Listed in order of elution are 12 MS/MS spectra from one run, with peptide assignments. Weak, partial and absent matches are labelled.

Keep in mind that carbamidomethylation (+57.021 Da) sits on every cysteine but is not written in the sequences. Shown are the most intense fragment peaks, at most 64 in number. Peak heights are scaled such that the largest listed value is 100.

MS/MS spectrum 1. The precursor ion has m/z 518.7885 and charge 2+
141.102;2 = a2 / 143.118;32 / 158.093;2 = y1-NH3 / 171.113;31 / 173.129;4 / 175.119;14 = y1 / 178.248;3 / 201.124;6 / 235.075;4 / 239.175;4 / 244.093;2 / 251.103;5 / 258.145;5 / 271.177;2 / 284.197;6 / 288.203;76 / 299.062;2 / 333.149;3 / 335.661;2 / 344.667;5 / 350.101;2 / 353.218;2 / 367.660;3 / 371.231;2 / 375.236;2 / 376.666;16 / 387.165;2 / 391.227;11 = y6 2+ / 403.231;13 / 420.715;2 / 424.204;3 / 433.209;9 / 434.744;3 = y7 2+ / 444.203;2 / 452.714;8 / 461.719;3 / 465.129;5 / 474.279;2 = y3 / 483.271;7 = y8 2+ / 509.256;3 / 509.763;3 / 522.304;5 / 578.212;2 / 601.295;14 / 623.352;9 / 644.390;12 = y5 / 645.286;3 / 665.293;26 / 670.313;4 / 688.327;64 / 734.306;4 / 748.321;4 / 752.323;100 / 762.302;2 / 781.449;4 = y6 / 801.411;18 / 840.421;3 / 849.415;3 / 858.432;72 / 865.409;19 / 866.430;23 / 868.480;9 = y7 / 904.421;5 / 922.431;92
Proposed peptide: APSHGIIWR (leaning)
Neutral mass: 1035.562 Da

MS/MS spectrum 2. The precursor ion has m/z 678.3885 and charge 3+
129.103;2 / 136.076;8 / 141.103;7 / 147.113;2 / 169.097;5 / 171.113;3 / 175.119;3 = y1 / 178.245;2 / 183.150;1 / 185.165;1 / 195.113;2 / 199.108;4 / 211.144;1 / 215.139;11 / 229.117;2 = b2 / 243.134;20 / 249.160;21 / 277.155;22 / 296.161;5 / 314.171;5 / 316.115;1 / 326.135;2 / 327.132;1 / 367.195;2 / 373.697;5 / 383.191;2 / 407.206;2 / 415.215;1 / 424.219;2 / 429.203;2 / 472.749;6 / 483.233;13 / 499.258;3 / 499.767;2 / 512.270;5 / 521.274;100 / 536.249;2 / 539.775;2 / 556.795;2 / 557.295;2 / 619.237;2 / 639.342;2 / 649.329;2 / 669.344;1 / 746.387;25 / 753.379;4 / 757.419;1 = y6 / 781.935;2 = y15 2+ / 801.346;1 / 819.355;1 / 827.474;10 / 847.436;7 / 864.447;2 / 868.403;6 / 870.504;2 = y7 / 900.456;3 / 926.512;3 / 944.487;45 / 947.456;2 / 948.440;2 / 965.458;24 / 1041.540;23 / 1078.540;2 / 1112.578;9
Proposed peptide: VEIKPVGPGEGVIEDLKPR at M+1 (tentative)
Neutral mass: 2032.144 Da (M+1 peak)

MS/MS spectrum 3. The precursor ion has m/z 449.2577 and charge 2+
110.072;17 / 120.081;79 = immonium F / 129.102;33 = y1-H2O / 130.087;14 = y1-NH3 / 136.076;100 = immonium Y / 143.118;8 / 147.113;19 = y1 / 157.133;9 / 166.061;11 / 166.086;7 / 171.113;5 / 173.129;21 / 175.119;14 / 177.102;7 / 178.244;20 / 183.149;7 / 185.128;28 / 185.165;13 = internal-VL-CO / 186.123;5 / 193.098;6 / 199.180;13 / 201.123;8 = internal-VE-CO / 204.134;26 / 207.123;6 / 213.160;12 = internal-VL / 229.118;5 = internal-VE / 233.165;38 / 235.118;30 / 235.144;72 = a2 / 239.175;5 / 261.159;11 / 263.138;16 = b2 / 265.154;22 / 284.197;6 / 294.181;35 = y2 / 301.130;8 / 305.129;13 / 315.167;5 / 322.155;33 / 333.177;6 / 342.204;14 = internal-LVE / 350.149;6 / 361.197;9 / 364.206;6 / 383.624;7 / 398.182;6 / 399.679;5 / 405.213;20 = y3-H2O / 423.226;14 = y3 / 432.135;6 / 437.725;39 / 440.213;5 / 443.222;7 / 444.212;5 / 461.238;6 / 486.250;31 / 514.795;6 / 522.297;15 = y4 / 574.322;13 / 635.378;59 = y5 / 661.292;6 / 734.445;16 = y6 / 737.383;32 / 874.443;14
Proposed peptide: YVLVEFK (confident)
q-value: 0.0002
Neutral mass: 896.501 Da
Cleavage: one end was not made by the enzyme

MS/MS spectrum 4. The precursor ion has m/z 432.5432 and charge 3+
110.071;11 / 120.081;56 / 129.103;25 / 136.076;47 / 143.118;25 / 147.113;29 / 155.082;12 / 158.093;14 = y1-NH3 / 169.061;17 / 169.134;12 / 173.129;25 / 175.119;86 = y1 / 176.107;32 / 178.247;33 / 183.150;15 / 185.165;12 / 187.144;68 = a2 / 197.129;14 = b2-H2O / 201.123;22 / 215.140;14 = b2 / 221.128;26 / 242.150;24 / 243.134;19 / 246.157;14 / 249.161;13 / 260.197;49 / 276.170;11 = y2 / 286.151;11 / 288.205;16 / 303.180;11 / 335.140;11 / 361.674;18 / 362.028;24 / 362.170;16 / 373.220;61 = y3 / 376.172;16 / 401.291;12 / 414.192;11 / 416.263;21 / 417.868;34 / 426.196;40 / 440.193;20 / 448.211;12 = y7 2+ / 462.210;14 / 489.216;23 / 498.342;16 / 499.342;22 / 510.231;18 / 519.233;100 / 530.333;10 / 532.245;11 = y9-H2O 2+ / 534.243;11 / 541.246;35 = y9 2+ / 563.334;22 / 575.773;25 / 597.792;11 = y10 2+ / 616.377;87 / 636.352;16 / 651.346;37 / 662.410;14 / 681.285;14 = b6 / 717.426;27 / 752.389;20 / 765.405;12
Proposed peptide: TLGEELLEPTR + a calcium ion in place of two protons (+37.947 Da) (site open) (fairly confident)
Neutral mass: 1294.608 Da

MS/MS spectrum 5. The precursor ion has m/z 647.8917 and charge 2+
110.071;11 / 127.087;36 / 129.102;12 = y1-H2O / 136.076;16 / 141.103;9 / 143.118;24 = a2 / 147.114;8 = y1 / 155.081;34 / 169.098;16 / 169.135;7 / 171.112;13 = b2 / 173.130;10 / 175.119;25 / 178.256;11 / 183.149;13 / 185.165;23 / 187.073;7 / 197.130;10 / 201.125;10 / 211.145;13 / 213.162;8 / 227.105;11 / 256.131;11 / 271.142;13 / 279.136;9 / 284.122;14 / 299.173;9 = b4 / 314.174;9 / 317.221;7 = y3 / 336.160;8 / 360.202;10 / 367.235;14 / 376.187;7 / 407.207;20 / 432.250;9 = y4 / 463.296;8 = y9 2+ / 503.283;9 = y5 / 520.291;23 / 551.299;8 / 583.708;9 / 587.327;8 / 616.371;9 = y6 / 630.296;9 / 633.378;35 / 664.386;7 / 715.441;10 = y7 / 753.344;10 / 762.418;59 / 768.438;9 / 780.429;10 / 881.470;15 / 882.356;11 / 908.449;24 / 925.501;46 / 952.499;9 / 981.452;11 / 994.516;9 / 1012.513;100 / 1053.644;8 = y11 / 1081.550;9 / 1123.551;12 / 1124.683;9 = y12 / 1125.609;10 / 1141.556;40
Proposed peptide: AVAGAPLVIADGLK (fairly confident)
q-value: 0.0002
Taxon: Moorella thermoacetica
Neutral mass: 1293.769 Da
Cleavage: one end was not made by the enzyme

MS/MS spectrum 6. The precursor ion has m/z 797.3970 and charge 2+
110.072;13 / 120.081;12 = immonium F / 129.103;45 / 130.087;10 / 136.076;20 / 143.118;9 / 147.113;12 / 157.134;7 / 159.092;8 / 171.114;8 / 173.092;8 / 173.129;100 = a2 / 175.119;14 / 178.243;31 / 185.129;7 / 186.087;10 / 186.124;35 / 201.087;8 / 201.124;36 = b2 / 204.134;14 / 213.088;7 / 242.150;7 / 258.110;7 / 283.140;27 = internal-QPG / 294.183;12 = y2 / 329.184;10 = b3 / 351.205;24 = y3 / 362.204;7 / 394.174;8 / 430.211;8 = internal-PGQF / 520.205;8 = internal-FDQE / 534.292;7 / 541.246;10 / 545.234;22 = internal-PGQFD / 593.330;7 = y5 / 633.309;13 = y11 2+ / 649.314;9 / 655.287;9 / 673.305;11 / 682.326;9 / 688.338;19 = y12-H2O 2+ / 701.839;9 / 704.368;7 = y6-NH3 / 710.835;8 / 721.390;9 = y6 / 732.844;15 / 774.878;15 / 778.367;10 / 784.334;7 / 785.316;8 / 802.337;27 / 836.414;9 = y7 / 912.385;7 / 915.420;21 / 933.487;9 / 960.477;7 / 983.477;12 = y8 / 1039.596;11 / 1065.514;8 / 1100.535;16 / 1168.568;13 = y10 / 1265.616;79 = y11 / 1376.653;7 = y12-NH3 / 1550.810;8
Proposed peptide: SIQPGQFDQEIGKF (confident)
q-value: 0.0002
Taxon: Moorella thermoacetica
Neutral mass: 1592.779 Da
Cleavage: one end was not made by the enzyme

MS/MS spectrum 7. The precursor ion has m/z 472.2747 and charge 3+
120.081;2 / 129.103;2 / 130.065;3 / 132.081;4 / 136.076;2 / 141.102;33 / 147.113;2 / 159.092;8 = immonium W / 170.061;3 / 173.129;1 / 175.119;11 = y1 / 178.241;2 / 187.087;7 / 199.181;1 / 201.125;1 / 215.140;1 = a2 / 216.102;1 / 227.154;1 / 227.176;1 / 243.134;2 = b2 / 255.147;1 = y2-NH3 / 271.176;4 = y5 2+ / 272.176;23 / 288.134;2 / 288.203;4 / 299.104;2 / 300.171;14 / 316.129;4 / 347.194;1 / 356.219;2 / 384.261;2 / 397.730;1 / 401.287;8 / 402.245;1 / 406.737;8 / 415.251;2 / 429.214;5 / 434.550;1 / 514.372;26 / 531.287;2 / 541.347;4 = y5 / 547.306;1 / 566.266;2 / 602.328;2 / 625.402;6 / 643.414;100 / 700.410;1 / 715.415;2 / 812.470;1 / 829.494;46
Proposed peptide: IETWQTLGVLPR at M+2 (doubtful) or KIVDLMLAELNR (doubtful)
More than one peptide fits the precursor and some of the fragments.
Neutral mass: 1413.802 Da (M+2 peak)

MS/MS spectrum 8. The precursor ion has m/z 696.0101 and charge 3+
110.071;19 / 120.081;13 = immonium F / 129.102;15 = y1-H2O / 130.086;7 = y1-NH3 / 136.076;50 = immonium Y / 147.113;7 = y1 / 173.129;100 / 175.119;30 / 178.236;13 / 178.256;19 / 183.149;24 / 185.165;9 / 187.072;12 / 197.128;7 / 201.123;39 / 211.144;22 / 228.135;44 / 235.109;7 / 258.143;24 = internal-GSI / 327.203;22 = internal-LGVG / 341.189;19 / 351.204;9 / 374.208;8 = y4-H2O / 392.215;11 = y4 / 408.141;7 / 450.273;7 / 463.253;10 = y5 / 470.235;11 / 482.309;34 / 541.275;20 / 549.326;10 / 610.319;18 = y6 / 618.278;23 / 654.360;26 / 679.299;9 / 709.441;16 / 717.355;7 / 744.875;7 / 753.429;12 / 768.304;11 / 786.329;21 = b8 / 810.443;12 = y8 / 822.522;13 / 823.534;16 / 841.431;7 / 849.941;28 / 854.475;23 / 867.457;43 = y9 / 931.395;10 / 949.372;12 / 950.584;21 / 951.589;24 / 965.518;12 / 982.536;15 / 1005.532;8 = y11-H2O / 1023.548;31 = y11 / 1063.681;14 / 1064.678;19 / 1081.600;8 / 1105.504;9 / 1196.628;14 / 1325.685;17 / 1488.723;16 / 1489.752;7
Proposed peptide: QAEVDGADYLGVGSIFATGSK at M+1 (fairly confident)
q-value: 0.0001
Taxon: Moorella thermoacetica
Neutral mass: 2085.008 Da (M+1 peak)

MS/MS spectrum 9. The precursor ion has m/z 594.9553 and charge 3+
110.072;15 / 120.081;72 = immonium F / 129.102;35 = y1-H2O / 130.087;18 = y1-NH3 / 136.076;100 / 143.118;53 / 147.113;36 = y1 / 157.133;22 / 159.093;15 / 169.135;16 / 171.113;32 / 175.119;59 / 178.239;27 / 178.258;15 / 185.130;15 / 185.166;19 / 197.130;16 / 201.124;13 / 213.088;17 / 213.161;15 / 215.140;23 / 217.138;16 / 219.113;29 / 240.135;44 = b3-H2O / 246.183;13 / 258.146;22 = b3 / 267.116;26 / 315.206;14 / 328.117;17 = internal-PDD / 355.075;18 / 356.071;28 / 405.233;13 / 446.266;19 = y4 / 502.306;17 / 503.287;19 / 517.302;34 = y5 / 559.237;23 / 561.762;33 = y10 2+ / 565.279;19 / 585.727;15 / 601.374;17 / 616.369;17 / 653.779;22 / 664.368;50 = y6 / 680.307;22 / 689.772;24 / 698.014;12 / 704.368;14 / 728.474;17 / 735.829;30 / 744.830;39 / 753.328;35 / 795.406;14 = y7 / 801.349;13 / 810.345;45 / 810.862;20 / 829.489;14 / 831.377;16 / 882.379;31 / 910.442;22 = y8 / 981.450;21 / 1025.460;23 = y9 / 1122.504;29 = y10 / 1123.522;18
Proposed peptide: GSIVAMTPDDMFAAVEK at M+1 (confident)
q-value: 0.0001
Neutral mass: 1781.844 Da (M+1 peak)

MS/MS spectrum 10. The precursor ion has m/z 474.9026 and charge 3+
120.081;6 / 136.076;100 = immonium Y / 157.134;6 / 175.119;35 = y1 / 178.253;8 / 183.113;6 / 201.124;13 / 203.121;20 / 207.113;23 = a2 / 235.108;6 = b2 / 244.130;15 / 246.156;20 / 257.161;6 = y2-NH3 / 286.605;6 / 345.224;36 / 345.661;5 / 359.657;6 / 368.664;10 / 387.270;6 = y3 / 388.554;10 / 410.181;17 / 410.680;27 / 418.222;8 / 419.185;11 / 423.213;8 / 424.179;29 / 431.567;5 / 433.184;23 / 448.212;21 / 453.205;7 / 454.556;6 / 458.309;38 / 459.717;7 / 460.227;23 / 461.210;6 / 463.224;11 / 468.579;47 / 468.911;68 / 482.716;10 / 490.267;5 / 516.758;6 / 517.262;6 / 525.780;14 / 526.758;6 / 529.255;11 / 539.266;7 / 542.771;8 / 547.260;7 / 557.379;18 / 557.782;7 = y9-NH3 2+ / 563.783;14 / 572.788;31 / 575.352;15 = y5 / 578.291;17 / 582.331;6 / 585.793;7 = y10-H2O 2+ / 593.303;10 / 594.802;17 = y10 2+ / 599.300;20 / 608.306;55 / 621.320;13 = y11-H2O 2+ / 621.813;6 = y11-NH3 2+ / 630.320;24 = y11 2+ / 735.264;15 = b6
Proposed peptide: YAGLEYITSLVR + a calcium ion in place of two protons (+37.947 Da) (site open) (fairly confident)
Neutral mass: 1421.686 Da

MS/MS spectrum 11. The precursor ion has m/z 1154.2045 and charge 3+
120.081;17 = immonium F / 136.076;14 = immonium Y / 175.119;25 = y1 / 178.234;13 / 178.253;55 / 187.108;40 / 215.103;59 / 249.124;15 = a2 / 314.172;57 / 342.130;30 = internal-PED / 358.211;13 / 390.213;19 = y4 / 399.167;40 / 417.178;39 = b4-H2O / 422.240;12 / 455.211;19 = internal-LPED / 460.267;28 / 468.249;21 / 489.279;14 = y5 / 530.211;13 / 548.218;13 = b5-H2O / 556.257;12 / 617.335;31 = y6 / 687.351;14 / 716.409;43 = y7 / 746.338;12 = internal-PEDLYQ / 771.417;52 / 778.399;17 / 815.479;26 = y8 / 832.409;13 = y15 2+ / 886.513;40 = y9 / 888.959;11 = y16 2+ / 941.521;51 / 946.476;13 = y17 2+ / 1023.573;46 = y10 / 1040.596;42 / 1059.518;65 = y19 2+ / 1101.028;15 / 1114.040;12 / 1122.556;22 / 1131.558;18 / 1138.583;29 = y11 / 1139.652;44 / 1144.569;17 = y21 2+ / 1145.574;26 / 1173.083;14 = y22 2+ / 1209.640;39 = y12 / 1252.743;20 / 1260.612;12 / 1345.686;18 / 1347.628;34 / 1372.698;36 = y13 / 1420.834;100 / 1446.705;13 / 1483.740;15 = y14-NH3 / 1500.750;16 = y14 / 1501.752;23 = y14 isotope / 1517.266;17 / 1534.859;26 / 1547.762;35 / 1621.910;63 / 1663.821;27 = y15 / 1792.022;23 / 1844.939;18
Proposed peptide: EFGTMFNTGEGGLPEDLYQYADHAVVQVASGR at M+2 (leaning) or EFGTMFN[Deamidated]TGEGGLPEDLYQYADHAVVQVASGR at M+1 (doubtful)
Deamidation and a 13C precursor both add about 1 Da.
Neutral mass: 3459.592 Da (M+2 peak)

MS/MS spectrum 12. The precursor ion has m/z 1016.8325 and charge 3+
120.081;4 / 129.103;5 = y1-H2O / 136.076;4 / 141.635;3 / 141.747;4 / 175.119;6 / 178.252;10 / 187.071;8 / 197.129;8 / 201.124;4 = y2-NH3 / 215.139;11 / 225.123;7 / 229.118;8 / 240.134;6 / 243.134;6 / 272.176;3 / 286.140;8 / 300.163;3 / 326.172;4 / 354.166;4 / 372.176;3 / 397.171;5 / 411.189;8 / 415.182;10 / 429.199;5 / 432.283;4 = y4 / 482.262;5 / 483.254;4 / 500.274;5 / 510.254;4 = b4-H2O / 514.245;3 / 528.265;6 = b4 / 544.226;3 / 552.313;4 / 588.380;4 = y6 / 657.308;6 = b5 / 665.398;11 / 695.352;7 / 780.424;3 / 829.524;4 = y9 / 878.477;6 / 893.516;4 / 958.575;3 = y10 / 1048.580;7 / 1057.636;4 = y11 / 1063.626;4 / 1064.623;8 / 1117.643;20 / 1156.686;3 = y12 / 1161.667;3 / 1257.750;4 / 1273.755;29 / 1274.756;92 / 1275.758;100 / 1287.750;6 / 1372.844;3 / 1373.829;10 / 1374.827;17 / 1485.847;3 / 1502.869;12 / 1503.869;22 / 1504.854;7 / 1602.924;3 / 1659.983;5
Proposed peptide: INNWETEM[Oxidation]TNDDLEAVVVEGLAGVTLAK at M+1 (tentative) or INNWETEM[Oxidation]TN[Deamidated]DDLEAVVVEGLAGVTLAK (tentative)
Deamidation and a 13C precursor both add about 1 Da.
Taxon: Moorella thermoacetica
Neutral mass: 3047.476 Da (M+1 peak)

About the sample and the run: Sample species: Moorella thermoacetica ATCC 39073. Conditions of this sample: strain: ATCC 39073. Cleavage enzyme: trypsin. Spectra from Orbitrap Fusion Lumos, fragmentation method HCD.